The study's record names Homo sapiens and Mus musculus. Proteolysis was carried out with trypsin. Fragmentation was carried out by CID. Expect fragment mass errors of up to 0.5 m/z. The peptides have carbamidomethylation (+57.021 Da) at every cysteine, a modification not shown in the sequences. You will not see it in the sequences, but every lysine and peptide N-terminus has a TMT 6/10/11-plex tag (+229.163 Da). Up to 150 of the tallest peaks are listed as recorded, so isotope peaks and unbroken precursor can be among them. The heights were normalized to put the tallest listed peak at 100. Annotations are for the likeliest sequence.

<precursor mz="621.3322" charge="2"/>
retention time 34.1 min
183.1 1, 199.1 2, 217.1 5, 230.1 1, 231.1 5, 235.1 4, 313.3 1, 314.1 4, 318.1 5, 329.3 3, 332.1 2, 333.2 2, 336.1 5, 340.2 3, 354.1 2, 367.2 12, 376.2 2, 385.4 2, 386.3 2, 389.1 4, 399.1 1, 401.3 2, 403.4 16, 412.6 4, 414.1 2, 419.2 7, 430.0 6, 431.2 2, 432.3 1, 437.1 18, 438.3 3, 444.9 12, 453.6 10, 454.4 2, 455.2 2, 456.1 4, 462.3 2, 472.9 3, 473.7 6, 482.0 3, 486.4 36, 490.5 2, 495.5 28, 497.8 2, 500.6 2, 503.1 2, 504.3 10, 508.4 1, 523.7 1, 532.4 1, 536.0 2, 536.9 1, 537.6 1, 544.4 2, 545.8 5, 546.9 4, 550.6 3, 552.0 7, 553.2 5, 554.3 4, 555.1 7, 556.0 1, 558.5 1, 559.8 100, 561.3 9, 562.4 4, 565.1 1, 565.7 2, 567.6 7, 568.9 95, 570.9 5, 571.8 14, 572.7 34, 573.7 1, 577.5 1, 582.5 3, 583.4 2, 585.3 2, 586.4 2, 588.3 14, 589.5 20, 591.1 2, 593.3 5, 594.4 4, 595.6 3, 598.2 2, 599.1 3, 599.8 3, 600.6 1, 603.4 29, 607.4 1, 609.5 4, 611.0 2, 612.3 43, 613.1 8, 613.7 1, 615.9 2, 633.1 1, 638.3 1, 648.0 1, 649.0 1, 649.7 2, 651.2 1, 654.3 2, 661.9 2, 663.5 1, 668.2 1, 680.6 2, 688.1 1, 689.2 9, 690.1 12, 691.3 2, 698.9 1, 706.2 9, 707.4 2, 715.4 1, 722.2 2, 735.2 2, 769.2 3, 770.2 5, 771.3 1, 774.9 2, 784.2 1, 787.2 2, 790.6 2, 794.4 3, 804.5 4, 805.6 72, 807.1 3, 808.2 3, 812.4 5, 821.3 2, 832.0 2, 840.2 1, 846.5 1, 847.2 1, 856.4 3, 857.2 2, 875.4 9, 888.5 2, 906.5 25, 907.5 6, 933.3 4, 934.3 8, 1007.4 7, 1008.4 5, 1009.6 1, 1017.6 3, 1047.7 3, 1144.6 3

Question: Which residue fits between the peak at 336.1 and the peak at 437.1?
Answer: The peaks are 101.0 apart, matching threonine (T) with residue mass 101.0.

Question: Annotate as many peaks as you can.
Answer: 559.8: b8-H2O++ | 568.9: b8++ | 805.6: b5+ | 612.3: precursor-H2O++ | 495.5: b7-H2O++ | 906.5: b6+ | 437.1: y4+ | 403.4: b5++ | 444.9: b6-H2O++ | 367.2: b1+ | 504.3: b7++ | 875.4: y8+ | 706.2: b4+ | 419.2: y4-H2O+ | 907.5: b6+ isotope | 336.1: y3+ | 318.1: y3-H2O+ | 217.1: y2-H2O+ | 593.3: b3+ | 235.1: y2+ | 438.3: y4+ isotope | 888.5: b6-H2O+ | 707.4: b4+ isotope

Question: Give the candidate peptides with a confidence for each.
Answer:
1. HPELVTTES (almost certain)

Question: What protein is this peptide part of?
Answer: SEC14 domain and spectrin repeat-containing protein 1 (Sestd1, Q80UK0, Mus musculus), residues 688 to 696.

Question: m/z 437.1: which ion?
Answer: m/z 437.1 = y4+; the last 4 residues (TTES), charge 1+.